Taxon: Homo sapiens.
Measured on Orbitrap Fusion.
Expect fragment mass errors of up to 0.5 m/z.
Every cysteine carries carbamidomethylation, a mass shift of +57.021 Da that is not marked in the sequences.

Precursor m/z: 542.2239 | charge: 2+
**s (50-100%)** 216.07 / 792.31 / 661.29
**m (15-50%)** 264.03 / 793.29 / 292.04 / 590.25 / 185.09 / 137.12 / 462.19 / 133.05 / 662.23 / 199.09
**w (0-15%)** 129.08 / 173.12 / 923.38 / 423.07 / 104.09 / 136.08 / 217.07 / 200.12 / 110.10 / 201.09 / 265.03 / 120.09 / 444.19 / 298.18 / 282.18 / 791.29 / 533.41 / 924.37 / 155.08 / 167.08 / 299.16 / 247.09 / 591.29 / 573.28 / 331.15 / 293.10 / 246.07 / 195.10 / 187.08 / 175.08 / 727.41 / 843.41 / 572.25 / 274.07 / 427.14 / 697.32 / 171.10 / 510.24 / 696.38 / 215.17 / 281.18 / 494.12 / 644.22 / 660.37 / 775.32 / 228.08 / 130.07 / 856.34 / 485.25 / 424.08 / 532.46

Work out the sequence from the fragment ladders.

The precursor m/z of 542.2239 at charge 2+ translates to a neutral mass of 1082.433 Da.

y ladder as read from the C-terminus, with water plus a proton (19.018) as the base:
y 185.09: +166.07 = residues not identified by this step
y 299.16: +114.07 = N
y 462.19: +163.03 = Y
y 590.25: +128.06 = K/Q
y 661.29: +71.04 = A
y 792.31: +131.02 = M
y 923.38: +131.07 = M
From the end of the y ladder to the whole peptide (MH+): 160.06 = C(+57.02)

b series | from N-terminus | start H+ (1.007):
b2 292.04: +291.03 = a gap that could be C(+57.02) + M, or K/Q + Y
b3 423.07: +131.03 = M
b4 494.12: +71.05 = A

That gives CMMA(K/Q)YN(166.07 Da); these steps do not settle the rest.

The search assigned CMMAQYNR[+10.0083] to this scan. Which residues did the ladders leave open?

166.07: R[+10.0083], 166.109 by calculation
Total: 1082.434 Da calculated, 1082.433 Da from the precursor.

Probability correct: 0.99
Peaks accounted for:
185.09 → y(1)+
299.16 → y(2)+
462.19 → y(3)+
590.25 → y(4)+
661.29 → y(5)+
331.15 → y(5)++
792.31 → y(6)+
923.38 → y(7)+
292.04 → b(2)+
423.07 → b(3)+
494.12 → b(4)+
167.08 → y(1)-H2O+
281.18 → y(2)-H2O+
282.18 → y(2)-NH3+
444.19 → y(3)-H2O+
572.25 → y(4)-H2O+
573.28 → y(4)-NH3+
644.22 → y(5)-NH3+
775.32 → y(6)-NH3+
274.07 → b(2)-H2O+
133.05 → a(1)+
264.03 → a(2)+
104.09 → M immonium
136.08 → Y immonium
424.08 → b(3)+ 13C
591.29 → y(4)+ 13C
662.23 → y(5)+ 13C
793.29 → y(6)+ 13C
924.37 → y(7)+ 13C